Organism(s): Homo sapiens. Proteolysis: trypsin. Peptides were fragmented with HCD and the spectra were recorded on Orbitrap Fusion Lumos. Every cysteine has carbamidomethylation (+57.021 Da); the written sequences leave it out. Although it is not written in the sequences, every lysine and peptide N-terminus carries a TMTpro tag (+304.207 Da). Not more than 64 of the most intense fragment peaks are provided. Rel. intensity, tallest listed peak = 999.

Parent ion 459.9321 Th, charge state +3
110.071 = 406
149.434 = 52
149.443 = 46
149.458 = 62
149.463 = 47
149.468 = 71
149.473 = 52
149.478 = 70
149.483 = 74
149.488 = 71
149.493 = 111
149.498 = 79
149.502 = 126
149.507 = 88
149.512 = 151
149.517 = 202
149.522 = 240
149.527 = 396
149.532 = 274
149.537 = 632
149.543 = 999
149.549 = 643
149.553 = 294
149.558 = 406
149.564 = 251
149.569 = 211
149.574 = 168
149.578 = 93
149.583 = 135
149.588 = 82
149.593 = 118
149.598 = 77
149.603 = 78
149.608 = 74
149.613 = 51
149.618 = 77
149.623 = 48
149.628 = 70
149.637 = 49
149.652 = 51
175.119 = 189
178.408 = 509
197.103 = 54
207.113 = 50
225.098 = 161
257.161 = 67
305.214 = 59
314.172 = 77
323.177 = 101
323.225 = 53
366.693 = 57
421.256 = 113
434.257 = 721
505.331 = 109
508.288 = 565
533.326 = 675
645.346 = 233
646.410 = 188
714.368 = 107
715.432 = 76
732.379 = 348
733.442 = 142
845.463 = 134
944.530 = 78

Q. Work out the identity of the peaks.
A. Imm-H 110.07, y1 175.12, y2-17 257.16, tag ion 305.21, y5-18(2+) 314.17, y5(2+) 323.18, y6(2+) 366.69, y3 421.26, b1 434.26, a2 505.33, y4 508.29, b2 533.33, y5 645.35, b3 646.41, y6-18 714.37, b4-18 715.43, y6 732.38, b4 733.44, y7 845.46, y8 944.53

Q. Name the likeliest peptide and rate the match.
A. EVISHSFVR (near certain, 99%)

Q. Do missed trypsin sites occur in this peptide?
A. Missed cleavages: none.

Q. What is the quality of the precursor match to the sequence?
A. Expected m/z 459.9318; deviation +0.6 ppm.

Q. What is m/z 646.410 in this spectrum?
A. What appears at m/z 646.410 is b3, namely the first 3 residues (EVI), charge 1+.

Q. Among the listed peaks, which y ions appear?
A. y1, y3, y4, y5, y6, y7 and y8.